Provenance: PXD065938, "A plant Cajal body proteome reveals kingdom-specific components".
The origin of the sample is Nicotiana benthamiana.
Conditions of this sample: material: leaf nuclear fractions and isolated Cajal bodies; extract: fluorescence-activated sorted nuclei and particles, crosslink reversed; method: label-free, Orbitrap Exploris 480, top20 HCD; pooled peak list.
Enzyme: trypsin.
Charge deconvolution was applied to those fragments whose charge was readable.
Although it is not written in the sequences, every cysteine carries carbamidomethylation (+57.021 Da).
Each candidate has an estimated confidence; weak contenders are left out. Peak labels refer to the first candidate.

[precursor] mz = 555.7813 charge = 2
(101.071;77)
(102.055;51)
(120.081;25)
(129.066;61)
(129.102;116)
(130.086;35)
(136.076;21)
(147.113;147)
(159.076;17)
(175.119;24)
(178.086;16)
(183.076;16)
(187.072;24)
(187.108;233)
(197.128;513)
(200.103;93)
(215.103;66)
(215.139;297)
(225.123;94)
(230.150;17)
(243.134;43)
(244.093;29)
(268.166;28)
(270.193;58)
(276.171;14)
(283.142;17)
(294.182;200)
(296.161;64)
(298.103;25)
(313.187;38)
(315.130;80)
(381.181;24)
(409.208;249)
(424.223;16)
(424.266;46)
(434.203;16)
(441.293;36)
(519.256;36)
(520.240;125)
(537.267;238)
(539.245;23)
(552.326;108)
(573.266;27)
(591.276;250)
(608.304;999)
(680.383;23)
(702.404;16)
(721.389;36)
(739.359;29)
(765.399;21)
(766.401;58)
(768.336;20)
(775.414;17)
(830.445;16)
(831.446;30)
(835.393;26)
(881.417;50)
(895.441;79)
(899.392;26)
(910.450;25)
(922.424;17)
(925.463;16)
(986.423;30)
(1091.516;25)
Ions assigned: y1 +K = 147.113, y5 = 608.304, y6 +C = 768.336, y7 +I = 881.417, b2 +TK = 230.150, y1-H2O = 129.102, y1-NH3 = 130.086, y5-NH3 = 591.276, b4-H2O++ = 243.134, E immonium = 102.055, F immonium = 120.081
Suggested sequence: TKICENFAK [50%]; alternatively TKLCENFAK [30%]